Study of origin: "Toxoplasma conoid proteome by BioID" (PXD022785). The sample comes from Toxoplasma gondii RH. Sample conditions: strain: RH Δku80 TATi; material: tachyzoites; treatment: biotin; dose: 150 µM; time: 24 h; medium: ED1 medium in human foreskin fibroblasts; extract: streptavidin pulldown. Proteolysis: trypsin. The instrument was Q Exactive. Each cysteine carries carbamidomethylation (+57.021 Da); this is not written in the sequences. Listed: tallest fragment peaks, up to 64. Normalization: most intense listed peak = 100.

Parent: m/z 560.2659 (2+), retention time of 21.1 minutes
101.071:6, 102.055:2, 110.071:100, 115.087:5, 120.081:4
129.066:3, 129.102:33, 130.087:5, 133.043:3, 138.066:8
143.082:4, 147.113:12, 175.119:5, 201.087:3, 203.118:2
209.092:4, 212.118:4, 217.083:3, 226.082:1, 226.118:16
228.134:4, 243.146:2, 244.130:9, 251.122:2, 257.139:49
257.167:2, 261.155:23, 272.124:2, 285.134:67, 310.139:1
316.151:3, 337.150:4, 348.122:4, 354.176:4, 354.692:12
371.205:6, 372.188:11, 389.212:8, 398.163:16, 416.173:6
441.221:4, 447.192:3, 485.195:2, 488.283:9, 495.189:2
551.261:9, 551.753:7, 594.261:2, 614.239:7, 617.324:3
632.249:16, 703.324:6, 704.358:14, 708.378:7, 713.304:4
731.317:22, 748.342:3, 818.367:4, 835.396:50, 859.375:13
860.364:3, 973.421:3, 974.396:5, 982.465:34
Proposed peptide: HFMSEVQNK (secure, 99%)
Chemical formula: C48H74N14O15S | Calculated monoisotopic mass: 1118.5179 Da | Mass error: -0.6 ppm | Matched intensity: 84% | Backbone bonds with an ion: 8 of 8 | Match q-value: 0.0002 | Protein: Proliferation-associated protein 2G4, putative (BN1205_109470, B9QP72) | Position in protein: 343-351 | Organism: Toxoplasma gondii | Stretches of unproven order: none
Fragment ions: H immonium (110.071); b2 (285.134); y7 (835.396); a2 (257.139); y8 (982.465); y1-H2O (129.102); y2 (261.155); b6 (731.317); b3-H2O (398.163); b5 (632.249); y6 (704.358); b7 (859.375); y1 (147.113); y3-NH3 (372.188); y2-NH3 (244.130); parent-H2O++ (551.261); y4 (488.283); y3 (389.212); b5-H2O (614.239); parent-NH3++ (551.753); a6 (703.324); Q immonium (101.071); b3 (416.173); y3-H2O (371.205); y1-NH3 (130.087); F immonium (120.081); internal VQ (228.134); y7-NH3 (818.367); b6-H2O (713.304); internal MSE (348.122); internal SEV (316.151); internal MSEV (447.192); y5 (617.324); b8 (973.421); internal SE (217.083); b4-H2O (485.195); y2-H2O (243.146); internal FMSE (495.189); E immonium (102.055)